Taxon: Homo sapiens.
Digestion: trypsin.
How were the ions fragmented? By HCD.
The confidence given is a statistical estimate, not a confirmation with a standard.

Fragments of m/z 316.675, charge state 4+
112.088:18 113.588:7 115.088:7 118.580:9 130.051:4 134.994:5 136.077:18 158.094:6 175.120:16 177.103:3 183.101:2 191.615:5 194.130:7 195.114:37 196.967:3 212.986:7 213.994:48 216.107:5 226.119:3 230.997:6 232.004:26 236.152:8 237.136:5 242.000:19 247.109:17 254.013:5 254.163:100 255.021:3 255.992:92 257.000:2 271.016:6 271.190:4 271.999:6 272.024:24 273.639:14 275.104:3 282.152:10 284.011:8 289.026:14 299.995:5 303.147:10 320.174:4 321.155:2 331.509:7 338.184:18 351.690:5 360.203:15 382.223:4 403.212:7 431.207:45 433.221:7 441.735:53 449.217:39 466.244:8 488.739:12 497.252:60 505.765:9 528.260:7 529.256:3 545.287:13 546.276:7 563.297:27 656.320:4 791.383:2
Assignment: RPQYRPQYR 99%
Modifications: none | Monoisotopic mass: 1262.6632 Da | Matched intensity: 52% | Bonds covered: 7 of 8 | Protein: Y-box-binding protein 3 (YBX3, P16989) | Location: 225-233 | Taxon: Homo sapiens | Observed mass: 1262.671 Da
Annotation:
112.09 Imm-R-NH3
118.58 b2-H2O++
136.08 Imm-Y
158.09 y1-NH3
175.12 y1
183.10 b3-NH3++
191.62 b3++
226.12 internal PQ
236.15 b2-H2O
237.14 b2-NH3
254.16 b2
273.64 y4-NH3++
282.15 y4++
320.17 y2-H2O
321.16 y2-NH3
338.18 y2
351.69 y5-NH3++
360.20 y5++
382.22 b3
433.22 y6-NH3++
441.74 y6++
449.22 y3-NH3
466.24 y3
497.25 y7-NH3++
505.77 y7++
528.26 b4-NH3
545.29 b4
546.28 y4-NH3
563.30 y4